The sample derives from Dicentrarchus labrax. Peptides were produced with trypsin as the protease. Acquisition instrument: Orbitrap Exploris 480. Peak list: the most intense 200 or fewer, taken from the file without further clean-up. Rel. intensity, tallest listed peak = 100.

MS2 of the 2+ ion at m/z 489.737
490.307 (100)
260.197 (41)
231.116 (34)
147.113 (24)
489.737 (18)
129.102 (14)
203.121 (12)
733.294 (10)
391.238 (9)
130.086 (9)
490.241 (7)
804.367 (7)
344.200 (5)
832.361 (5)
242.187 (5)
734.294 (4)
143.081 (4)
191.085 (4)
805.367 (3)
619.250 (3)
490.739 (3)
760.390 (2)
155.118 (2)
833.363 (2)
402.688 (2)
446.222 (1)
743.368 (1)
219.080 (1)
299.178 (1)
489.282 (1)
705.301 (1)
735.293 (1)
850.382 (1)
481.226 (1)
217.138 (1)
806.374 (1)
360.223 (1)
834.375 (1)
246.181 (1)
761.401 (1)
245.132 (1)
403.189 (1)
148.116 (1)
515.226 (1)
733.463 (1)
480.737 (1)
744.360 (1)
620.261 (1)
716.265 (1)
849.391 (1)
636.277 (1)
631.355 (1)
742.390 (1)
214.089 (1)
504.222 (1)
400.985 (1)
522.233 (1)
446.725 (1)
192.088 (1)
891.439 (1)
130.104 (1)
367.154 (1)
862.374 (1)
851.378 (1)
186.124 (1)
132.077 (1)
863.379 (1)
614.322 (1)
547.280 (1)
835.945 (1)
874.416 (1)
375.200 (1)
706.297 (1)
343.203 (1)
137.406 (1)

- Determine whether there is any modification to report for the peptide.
  No modifications to list.

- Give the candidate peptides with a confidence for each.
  {"SMERDNVK": "99%"}

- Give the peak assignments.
  y1 = 147.11, y2 = 246.18, y3 = 360.22, y5 = 631.36, y6 = 760.39, y7 = 891.44, y7²⁺ = 446.22, b2 = 219.08, b4 = 504.22, b5 = 619.25, b6 = 733.29, b6²⁺ = 367.15, b7 = 832.36, y1-H2O = 129.10, y1-NH3 = 130.09, y5-NH3 = 614.32, y6-H2O = 742.39, y6-NH3 = 743.37, y7-NH3 = 874.42, b6-NH3 = 716.27, a2 = 191.09, a6 = 705.30, a7 = 804.37, prec-H2O²⁺ = 480.74, prec-NH3²⁺ = 481.23, prec²⁺ = 489.74, y1-H2O 13C = 130.10, y1 13C = 148.12, a2 13C = 192.09, y7²⁺ 13C = 446.73, prec²⁺ 13C = 490.24, prec²⁺ 13C2 = 490.74, b6 13C = 734.29, b6 13C2 = 735.29, y6 13C = 761.40, a7 13C = 805.37, a7 13C2 = 806.37, b7 13C = 833.36

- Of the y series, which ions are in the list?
  y1, y2, y3, y5, y6 and y7.